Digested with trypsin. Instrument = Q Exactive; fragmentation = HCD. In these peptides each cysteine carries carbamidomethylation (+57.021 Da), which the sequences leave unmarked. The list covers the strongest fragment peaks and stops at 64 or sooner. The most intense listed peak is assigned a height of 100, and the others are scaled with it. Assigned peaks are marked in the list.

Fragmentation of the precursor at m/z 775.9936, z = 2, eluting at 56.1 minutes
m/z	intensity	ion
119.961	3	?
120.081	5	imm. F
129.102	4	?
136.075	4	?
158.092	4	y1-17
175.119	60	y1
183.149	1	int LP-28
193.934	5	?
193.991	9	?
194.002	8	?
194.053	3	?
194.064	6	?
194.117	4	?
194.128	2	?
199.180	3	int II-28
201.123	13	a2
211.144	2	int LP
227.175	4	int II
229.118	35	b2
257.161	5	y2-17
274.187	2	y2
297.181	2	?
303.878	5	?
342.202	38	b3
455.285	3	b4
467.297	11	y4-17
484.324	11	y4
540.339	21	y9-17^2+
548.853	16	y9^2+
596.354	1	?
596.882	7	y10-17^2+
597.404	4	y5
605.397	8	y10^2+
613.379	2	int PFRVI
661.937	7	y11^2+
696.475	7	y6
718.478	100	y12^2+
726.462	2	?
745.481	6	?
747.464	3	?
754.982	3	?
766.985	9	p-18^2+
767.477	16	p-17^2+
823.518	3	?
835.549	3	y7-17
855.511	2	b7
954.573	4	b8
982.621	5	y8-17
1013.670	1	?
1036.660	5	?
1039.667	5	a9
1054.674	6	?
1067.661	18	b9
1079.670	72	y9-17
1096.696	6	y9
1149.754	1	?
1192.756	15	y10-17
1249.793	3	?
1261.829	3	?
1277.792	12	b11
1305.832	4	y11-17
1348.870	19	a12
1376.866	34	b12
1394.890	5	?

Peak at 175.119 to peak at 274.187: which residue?
Gap: 99.068 | Match: valine (V) | Residue mass: 99.068

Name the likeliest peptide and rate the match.
DIILPFRVIPLVR, 99%

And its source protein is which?
AP-2 complex subunit mu (AP2M1, Q96CW1), residues 282 to 294.

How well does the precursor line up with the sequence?
Taking 775.9927 as the calculated m/z, the error equals +1.2 ppm.

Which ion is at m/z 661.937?
The annotation at m/z 661.937 is y11^2+, which stands for the last 11 residues (ILPFRVIPLVR), charge 2+.

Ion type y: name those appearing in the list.
y1, y2, y4, y5, y6, y9, y10, y11 and y12.